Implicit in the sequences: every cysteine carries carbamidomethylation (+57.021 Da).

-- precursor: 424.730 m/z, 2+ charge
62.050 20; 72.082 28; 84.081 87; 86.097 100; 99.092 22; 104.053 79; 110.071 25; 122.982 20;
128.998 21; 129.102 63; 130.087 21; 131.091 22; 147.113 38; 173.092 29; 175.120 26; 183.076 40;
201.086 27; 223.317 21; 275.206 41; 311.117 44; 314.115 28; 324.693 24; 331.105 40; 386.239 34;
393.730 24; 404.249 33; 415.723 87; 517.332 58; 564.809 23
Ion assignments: 84.081 -> Imm-K-NH3, 86.097 -> Imm-L/I, 104.053 -> Imm-M, 129.102 -> y1-H2O+, 130.087 -> y1-NH3+, 147.113 -> y1+, 173.092 -> a2+, 183.076 -> b2-H2O+, 201.086 -> b2+, 275.206 -> y2+, 314.115 -> b3-H2O+, 324.693 -> y5++, 386.239 -> y3-H2O+, 404.249 -> y3+, 415.723 -> precursor-H2O++, 517.332 -> y4+
Peptide: EAMLEKK
Confidence: firm
Other candidates: n/a
Chemical formula: C36H65N9O12S
Bonds covered: 5 of 6
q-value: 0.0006
Source protein: Ribonuclease Y (rny, A0ABN3Z8I5)
Protein positions: 109-115
Order taken from the database: E1-A2

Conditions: The sample was prepared from Bacillus atrophaeus ATCC 9372. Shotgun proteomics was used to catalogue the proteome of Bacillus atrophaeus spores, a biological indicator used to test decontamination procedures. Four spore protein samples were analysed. enzyme=trypsin. Run on Q Exactive HF.